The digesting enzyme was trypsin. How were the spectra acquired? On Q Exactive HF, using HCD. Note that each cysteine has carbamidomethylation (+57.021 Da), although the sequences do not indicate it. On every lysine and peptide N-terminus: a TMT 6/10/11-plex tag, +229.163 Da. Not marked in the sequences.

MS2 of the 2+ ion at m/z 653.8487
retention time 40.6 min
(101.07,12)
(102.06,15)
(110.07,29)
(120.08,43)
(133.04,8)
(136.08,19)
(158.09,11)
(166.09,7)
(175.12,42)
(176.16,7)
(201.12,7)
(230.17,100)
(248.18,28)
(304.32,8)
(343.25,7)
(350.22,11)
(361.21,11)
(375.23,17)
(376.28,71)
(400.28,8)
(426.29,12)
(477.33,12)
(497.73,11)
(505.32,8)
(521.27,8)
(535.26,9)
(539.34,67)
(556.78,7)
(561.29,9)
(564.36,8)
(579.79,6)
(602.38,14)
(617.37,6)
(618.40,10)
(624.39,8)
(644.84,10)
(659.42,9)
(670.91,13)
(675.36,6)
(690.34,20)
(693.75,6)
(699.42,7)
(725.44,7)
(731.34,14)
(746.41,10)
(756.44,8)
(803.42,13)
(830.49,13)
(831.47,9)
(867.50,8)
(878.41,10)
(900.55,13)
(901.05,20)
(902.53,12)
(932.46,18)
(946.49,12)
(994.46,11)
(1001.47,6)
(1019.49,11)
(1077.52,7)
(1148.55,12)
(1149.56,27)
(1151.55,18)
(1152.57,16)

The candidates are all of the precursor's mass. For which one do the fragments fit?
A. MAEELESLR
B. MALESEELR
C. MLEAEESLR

A, namely MAEELESLR. b and y ions matched in the spectrum: 11 for A, 4 for B and 7 for C.

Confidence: 0.99
Fragment matches:
102.06 → Imm-E
158.09 → y1-NH3
175.12 → y1
230.17 → cleaved tag
361.21 → b1
375.23 → y3
561.29 → b3
617.37 → y5
644.84 → parent-H2O++
690.34 → b4
746.41 → y6
803.42 → b5
932.46 → b6
946.49 → y8
1001.47 → b7-H2O
1019.49 → b7